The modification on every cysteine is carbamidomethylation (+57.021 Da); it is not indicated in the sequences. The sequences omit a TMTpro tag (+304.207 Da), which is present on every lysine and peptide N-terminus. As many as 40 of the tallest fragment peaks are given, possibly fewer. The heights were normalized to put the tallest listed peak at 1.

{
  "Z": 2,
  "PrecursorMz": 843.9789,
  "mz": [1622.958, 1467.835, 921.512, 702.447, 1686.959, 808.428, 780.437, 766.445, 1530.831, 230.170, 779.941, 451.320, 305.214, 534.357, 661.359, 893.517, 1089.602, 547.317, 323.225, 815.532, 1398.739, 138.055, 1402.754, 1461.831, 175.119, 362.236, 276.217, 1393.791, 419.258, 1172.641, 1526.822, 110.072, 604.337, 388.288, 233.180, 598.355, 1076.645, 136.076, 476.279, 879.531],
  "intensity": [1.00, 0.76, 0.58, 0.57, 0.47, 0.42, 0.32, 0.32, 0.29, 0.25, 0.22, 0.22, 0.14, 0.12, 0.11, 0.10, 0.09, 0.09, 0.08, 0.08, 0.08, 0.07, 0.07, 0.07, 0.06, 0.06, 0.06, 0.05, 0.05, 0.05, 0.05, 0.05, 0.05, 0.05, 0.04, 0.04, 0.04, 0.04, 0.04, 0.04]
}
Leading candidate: GGGAGGFLPAM(ox)K (0.99)
Calculated mass: 1685.9420 Da
Error: +0.7 ppm
Share of listed intensity explained: 55%
Cleavages seen: 10 of 11
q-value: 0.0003
Taxon: Python bivittatus
Order taken from the database: P9-A10
Fragment assignments: tag ion 305.214, b1 362.236, b2 419.258, y1 451.320, b3 476.279, y2-CH4SO 534.357, b4 547.317, y2 598.355, b5 604.337, b6 661.359, y4-CH4SO 702.447, y4 766.445, a7 780.437, b7 808.428, y5-CH4SO 815.532, y5 879.531, a8 893.517, b8 921.512, y8-CH4SO 1076.645, b10 1089.602, b11-CH4SO 1172.641, precursor 1686.959

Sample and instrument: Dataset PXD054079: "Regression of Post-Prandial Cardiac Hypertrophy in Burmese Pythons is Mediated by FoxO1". Source species: Python bivittatus. Peptides were produced with trypsin as the protease. MS instrument: Q Exactive HF-X. The peak lists were processed by MaxQuant, which moves fragments of known charge to their 1+ m/z.